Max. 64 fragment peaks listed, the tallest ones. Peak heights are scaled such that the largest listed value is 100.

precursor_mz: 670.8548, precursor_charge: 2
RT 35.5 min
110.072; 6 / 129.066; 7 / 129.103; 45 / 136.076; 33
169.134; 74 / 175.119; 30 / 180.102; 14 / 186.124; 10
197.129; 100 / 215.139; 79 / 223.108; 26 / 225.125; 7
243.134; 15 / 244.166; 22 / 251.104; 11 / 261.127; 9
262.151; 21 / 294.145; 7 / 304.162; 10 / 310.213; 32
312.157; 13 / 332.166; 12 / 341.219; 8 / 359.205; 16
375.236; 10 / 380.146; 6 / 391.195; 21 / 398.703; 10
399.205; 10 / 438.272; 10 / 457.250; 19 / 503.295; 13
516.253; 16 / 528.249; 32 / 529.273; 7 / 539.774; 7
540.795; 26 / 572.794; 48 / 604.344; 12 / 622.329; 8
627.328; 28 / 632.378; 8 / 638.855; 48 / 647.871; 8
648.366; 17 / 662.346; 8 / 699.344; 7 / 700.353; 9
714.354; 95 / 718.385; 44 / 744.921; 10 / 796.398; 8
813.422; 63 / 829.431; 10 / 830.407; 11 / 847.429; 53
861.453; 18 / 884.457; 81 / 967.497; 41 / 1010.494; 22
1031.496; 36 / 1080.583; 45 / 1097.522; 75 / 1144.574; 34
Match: PVLM(+15.99)AVSVHSER - 99%
Modified residues: oxidation on M4
Molecular formula: C57H97N17O18S
Share of listed intensity explained: 58%
Cleavages seen: 11 of 11
Organism: Homo sapiens
Stretches of unproven order: none
Fragment ions: Imm-H = 110.072; a2 = 169.134; y1 = 175.119; b2 = 197.129; internal LM(+15.99) = 261.127; y2 = 304.162; b3 = 310.213; internal LM(+15.99)A = 332.166; y3 = 391.195; y7-NH3^2 = 398.703; y7-NH3^2 iso1 = 399.205; b4 = 457.250; y9^2 = 516.253; y4 = 528.249; y10-CH4SO^2 = 540.795; y10^2 = 572.794; y11^2 = 622.329; y5 = 627.328; precursor-CH4SO^2 = 638.855; precursor-NH3^2 = 662.346; y6 = 714.354; y7-NH3 = 796.398; y7 = 813.422; y8 = 884.457; y9-CH4SO = 967.497; y9 = 1031.496; y10-CH4SO = 1080.583; y10 = 1144.574

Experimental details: Sampled organism(s): Homo sapiens. Enzymatic digestion was performed using trypsin. Fragmentation mode: HCD.